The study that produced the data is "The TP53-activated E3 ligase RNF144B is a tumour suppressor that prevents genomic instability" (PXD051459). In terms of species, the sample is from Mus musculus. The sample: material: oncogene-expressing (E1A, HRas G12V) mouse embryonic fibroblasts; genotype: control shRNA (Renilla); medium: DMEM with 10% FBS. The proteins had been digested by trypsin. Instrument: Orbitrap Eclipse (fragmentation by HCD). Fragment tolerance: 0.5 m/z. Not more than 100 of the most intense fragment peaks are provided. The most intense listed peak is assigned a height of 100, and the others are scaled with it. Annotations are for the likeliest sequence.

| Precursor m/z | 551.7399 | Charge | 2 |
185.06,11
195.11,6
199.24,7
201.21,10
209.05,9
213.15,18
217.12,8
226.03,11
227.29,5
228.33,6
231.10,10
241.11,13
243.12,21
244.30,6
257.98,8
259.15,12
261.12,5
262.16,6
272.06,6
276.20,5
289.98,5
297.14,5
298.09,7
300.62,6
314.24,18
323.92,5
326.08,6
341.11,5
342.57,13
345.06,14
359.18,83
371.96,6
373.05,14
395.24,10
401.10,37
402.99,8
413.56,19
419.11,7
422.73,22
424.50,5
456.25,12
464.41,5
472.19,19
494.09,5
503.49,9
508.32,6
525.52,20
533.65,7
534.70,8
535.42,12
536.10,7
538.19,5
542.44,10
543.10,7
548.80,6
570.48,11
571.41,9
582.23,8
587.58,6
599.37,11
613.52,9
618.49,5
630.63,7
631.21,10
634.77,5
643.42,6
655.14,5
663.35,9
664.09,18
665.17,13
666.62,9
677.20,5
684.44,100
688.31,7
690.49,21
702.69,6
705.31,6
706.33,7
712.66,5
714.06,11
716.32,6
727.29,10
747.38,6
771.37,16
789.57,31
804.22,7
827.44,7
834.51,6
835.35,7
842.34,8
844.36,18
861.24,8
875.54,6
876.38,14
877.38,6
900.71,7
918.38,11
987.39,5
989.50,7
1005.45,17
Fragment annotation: 262.16 -> y2 +DK, 359.18 -> y3 +P, 472.19 -> y4 +I, 684.44 -> y6 +PD, 844.36 -> y7 +C(cam), 422.73 -> y7 2+, 259.15 -> b2 +EE, 419.11 -> b3 +C(cam), 631.21 -> b5 +PD, 341.11 -> y3-H2O, 827.44 -> y7-NH3, 241.11 -> b2-H2O, 401.10 -> b3-H2O, 231.10 -> a2
Best hit: EEC(cam)PDIPDK - 99%
Chemical formula: C45H71N11O19S | Calculated monoisotopic mass: 1101.4648 Da | Neutral mass: 1101.465 Da | Order not shown by the fragments: P4-D5, D8-K9